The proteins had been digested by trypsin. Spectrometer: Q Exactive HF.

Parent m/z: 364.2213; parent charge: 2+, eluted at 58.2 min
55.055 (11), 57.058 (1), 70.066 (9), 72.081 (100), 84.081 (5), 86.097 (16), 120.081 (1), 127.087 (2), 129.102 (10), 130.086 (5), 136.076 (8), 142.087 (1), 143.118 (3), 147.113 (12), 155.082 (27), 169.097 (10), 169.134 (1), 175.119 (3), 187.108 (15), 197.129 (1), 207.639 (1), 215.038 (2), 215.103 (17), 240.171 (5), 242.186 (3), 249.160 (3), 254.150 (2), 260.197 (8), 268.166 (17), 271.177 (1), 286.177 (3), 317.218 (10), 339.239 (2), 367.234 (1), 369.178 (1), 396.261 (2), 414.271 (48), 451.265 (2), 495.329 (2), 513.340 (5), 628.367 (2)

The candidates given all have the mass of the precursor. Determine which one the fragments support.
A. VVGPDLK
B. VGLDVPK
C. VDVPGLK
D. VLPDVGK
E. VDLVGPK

VDVPGLK (C). The counts of b and y ions that match are 3 for A, 3 for B, 8 for C, 2 for D and 4 for E.

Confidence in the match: 0.99
Annotation: y1 = 147.113, y2 = 260.197, y3 = 317.218, y4 = 414.271, y4²⁺ = 207.639, y5 = 513.340, y6 = 628.367, b2 = 215.103, y1-H2O = 129.102, y1-NH3 = 130.086, y2-H2O = 242.186, y4-H2O = 396.261, a2 = 187.108, a3 = 286.177, int(PG-CO) = 127.087, int(PG) = 155.082, int(VP-CO) = 169.134, int(VP) = 197.129, int(VPG) = 254.150, int(PGL) = 268.166, int(VPGL) = 367.234, int(DVPG) = 369.178, imm. P = 70.066, imm. V = 72.081, imm. K-NH3 = 84.081, imm. L/I = 86.097